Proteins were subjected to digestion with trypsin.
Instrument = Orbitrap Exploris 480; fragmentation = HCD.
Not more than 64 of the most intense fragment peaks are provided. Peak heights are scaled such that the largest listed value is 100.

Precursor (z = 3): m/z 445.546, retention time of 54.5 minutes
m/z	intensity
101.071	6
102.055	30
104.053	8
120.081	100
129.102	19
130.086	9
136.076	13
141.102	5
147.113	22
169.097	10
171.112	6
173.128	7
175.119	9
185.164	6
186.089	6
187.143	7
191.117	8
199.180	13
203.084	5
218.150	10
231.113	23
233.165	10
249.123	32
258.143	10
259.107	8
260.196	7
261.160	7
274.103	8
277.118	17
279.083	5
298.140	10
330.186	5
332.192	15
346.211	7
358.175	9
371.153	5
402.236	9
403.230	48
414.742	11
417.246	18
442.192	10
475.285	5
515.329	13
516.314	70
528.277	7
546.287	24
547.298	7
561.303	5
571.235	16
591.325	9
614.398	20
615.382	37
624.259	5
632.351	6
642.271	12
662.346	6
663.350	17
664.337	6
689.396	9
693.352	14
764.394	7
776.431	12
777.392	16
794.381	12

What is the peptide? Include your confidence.
TGDPAEAFEAAQK (0.99)

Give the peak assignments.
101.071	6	Imm-Q
102.055	30	Imm-E
104.053	8	unknown
120.081	100	Imm-F
129.102	19	y1-H2O
130.086	9	y1-NH3
136.076	13	unknown
141.102	5	unknown
147.113	22	y1
169.097	10	unknown
171.112	6	unknown
173.128	7	unknown
175.119	9	unknown
185.164	6	unknown
186.089	6	unknown
187.143	7	unknown
191.117	8	unknown
199.180	13	unknown
203.084	5	unknown
218.150	10	unknown
231.113	23	unknown
233.165	10	unknown
249.123	32	unknown
258.143	10	y2-NH3
259.107	8	unknown
260.196	7	unknown
261.160	7	unknown
274.103	8	b3
277.118	17	unknown
279.083	5	unknown
298.140	10	int. PAE
330.186	5	unknown
332.192	15	unknown
346.211	7	y3
358.175	9	unknown
371.153	5	b4
402.236	9	unknown
403.230	48	unknown
414.742	11	unknown
417.246	18	y4
442.192	10	b5
475.285	5	unknown
515.329	13	unknown
516.314	70	unknown
528.277	7	y5-H2O
546.287	24	y5
547.298	7	unknown
561.303	5	unknown
571.235	16	b6
591.325	9	unknown
614.398	20	unknown
615.382	37	unknown
624.259	5	b7-H2O
632.351	6	unknown
642.271	12	b7
662.346	6	unknown
663.350	17	unknown
664.337	6	unknown
689.396	9	unknown
693.352	14	y6
764.394	7	y7
776.431	12	unknown
777.392	16	unknown
794.381	12	unknown
Another precursor seems to contribute: EFVLANAK (2+, m/z 446.25): 218.150 [y2], 277.118 [b2], 332.192 [y3], 403.230 [y4], 516.314 [y5], 615.382 [y6]